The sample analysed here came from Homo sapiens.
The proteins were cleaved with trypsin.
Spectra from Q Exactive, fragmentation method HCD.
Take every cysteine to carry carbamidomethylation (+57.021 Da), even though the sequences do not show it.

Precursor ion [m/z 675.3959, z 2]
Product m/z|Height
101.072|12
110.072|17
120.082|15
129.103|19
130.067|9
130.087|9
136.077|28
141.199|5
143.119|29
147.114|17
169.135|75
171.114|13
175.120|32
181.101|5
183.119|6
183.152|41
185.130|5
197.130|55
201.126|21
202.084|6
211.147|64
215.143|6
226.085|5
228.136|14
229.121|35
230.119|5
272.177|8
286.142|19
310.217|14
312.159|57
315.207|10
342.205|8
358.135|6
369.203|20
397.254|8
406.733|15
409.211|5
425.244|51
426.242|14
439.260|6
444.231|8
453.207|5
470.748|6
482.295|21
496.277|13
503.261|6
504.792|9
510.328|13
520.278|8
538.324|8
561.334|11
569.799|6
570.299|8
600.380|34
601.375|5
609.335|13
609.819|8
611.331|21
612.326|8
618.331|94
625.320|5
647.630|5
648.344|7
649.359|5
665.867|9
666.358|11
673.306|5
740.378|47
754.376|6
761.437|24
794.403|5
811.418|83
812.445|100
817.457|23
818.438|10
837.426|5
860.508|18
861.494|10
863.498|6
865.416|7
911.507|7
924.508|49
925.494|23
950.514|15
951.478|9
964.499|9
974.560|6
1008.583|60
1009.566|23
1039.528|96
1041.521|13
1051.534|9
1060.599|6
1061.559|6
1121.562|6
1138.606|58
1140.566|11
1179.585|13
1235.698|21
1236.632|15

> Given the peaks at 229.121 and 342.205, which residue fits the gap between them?
The peaks are 113.084 apart, matching leucine or isoleucine (L/I) with residue mass 113.084.

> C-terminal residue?
It is lysine (K).

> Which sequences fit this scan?
LDIPVPDPVKEK (0.99)

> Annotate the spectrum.
y1-H2O 129.103, y1-NH3 130.087, y1 147.114, a2 201.126, b2 229.121, b3 342.205, y7++ 406.733, b4 439.260, y9-NH3++ 496.277, y9++ 504.792, a5 510.328, b5 538.324, y10++ 561.334, y5 600.380, y7 812.445, y8 911.507, y9 1008.583

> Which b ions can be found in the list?
b2, b3, b4 and b5.